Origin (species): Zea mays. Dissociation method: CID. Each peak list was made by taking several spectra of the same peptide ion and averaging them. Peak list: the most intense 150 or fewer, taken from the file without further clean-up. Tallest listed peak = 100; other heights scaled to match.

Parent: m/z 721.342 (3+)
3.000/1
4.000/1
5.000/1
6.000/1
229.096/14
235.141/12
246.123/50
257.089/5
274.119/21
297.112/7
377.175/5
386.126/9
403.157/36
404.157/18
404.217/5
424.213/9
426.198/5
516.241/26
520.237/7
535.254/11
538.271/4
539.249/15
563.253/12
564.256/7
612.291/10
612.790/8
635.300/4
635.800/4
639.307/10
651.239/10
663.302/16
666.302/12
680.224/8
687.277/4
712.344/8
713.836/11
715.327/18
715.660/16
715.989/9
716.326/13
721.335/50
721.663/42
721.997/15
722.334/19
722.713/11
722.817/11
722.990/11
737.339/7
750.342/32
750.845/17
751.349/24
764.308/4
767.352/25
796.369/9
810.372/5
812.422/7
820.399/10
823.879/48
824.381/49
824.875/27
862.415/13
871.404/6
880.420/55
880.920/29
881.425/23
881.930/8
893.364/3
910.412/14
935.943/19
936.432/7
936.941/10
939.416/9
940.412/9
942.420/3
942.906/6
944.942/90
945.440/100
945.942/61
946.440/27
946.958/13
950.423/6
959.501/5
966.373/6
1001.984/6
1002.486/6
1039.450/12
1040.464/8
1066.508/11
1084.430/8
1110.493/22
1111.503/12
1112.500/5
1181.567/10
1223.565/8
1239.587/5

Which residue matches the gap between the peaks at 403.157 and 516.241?
Gap 113.084: leucine or isoleucine (L/I), residue mass 113.084.

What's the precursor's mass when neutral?
Using (m/z − 1.00728) × 3, the mass is 2161.004 Da.

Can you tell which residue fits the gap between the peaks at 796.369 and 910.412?
The residue matching the gap of 114.043 is asparagine (N), residue mass 114.043.

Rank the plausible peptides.
C[+57.0215]IELFFEIAENKEDYNK
Conf.: firm, 99%

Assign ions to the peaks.
424.213 y3 | 539.249 y4 | 796.369 y6 | 910.412 y7 | 1039.450 y8 | 520.237 y8^2+ | 1110.493 y9 | 1223.565 y10 | 612.291 y10^2+ | 750.342 y12^2+ | 823.879 y13^2+ | 880.420 y14^2+ | 944.942 y15^2+ | 274.119 b2 | 403.157 b3 | 516.241 b4 | 663.302 b5 | 810.372 b6 | 939.416 b7 | 871.404 y14-H2O^2+ | 935.943 y15-H2O^2+ | 936.432 y15-NH3^2+ | 942.420 b15-H2O^2+ | 942.906 b15-NH3^2+ | 246.123 a2 | 715.327 precursor-H2O^3+ | 721.335 precursor^3+ | 404.157 b3 isotope | 612.790 y10^2+ isotope | 715.660 precursor-H2O^3+ isotope | 715.989 precursor-H2O^3+ 2nd isotope | 716.326 precursor-H2O^3+ 3rd isotope | 721.663 precursor^3+ isotope | 721.997 precursor^3+ 2nd isotope | 722.334 precursor^3+ 3rd isotope | 750.845 y12^2+ isotope | 751.349 y12^2+ 2nd isotope | 824.381 y13^2+ isotope | 824.875 y13^2+ 2nd isotope | 880.920 y14^2+ isotope | 881.425 y14^2+ 2nd isotope | 881.930 y14^2+ 3rd isotope | 936.941 y15-NH3^2+ isotope | 940.412 b7 isotope | 945.440 y15^2+ isotope | 945.942 y15^2+ 2nd isotope | 946.440 y15^2+ 3rd isotope | 1040.464 y8 isotope | 1111.503 y9 isotope | 1112.500 y9 2nd isotope

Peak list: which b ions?
b2, b3, b4, b5, b6 and b7.

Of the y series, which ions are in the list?
y3, y4, y6, y7, y8, y9, y10, y12, y13, y14 and y15.

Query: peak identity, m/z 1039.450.
That peak, m/z 1039.450, is y8: the last 8 residues (ENKEDYNK), charge 1+.